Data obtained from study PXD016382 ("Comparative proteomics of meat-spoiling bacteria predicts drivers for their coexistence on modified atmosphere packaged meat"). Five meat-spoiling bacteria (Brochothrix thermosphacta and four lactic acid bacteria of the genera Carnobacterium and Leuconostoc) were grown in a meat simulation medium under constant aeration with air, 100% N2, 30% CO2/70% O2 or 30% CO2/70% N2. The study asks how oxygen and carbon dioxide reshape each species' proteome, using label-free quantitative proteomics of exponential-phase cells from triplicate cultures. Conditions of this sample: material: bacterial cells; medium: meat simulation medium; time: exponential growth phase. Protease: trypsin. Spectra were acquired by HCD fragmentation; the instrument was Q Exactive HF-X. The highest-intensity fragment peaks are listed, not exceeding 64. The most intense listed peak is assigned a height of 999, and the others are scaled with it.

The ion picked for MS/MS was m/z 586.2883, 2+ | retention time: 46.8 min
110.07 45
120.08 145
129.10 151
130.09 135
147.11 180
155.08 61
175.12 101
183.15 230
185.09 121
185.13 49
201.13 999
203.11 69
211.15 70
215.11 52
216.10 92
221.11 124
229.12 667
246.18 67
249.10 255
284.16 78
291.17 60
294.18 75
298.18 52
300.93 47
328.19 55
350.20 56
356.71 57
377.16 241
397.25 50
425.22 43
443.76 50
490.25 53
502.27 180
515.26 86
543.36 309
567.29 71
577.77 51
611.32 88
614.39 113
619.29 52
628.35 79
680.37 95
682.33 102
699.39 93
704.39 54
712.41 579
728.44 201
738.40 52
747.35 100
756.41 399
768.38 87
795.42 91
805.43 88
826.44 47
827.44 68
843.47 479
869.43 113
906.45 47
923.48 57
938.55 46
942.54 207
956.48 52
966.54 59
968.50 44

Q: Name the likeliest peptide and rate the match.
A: (pyro)-QHQIEQMFK
Match confidence: 0.99

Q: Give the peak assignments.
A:
- 147.11: y1
- 294.18: y2
- 425.22: y3
- 682.33: y5
- 795.42: y6
- 923.48: y7
- 249.10: b2
- 377.16: b3
- 490.25: b4
- 619.29: b5
- 747.35: b6
- 129.10: y1-H2O
- 130.09: y1-NH3
- 906.45: y7-NH3
- 221.11: a2
- 577.77: precursor-NH3++
- 110.07: H immonium
- 120.08: F immonium
Probable second peptide in the scan: DLVDNAPSIVK (2+), giving b2 229.12, y2 246.18, b3 328.19, y5 543.36, y6 614.39, y7 728.44, y8 843.47, y9 942.54